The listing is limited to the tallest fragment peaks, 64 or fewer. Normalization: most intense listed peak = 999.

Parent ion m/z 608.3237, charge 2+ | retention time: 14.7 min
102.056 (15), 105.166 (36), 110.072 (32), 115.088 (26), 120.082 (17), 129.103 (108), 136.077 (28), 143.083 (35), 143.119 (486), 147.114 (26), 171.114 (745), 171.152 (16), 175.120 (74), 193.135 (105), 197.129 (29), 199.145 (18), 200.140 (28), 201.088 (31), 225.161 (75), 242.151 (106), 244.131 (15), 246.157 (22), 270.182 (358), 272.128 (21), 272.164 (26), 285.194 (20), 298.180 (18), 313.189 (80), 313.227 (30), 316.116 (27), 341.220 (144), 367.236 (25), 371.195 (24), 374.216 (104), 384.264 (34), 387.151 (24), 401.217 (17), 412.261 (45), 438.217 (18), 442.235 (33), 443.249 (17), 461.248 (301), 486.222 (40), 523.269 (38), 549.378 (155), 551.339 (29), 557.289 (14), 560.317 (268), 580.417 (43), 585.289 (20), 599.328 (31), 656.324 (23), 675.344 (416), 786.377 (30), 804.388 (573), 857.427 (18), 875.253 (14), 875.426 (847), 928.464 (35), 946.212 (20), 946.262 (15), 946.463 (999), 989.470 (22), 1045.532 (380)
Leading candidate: AVVAAEDVSGAAR
Certainty: 0.99
Formula: C50H86N16O19; Calculated mass: 1214.6255 Da; Error: +6.0 ppm; Share of listed intensity explained: 84%; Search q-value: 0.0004; Measured neutral mass: 1214.633 Da; Termini: one end was not made by the enzyme
Explained peaks:
- imm E, 102.06
- int AA-CO, 115.09
- int AA, 143.08
- a2, 143.12
- b2, 171.11
- int VV-CO, 171.15
- y1, 175.12
- int VV, 199.15
- int AE, 201.09
- int VAA, 242.15
- int VSG, 244.13
- y2, 246.16
- b3, 270.18
- a4, 313.23
- int AED, 316.12
- b4, 341.22
- int VAAE, 371.20
- y4, 374.22
- a5, 384.26
- int AAED, 387.15
- b5, 412.26
- y9++, 438.22
- y5, 461.25
- y11++, 523.27
- y6, 560.32
- b7, 656.32
- y7, 675.34
- y8-H2O, 786.38
- y8, 804.39
- y9, 875.43
- y10, 946.46
- y11, 1045.53

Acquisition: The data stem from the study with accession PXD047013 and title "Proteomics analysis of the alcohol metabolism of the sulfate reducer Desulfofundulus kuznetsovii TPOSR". The sample comes from Desulfofundulus sp. TPOSR. Cell pellets sonicated in Tris-HCl, reduced (DTT), denatured (urea), alkylated (acrylamide), protein aggregation capture on magnetic beads, trypsin digestion, C8 cleanup; nanoLC C18 50 min gradient, Orbitrap Exploris 480 MS/MS, label-free quantification. Experimental condition: strain: TPOSR (DSM 110707); genome: GCF_011393055.1; material: cells; treatment: methanol (20 mM) as electron donor; time: mid-exponential phase. Proteolysis: trypsin. Instrument = Orbitrap Exploris 480; fragmentation = HCD.